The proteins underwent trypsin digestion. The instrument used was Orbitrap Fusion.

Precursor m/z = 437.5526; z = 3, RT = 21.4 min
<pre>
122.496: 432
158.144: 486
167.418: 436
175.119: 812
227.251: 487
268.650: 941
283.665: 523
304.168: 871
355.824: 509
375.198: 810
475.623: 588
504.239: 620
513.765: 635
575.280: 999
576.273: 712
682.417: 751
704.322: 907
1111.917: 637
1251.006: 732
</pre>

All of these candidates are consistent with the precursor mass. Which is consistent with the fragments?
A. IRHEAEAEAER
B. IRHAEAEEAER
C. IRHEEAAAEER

A, IRHEAEAEAER. Totals of matched b and y ions: 7 for A, 5 for B and 4 for C.

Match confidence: 99%
Interpreted peaks: 175.119 [y1], 268.650 [b4^2], 304.168 [b5^2], 375.198 [y3], 504.239 [y4], 575.280 [y5], 704.322 [y6]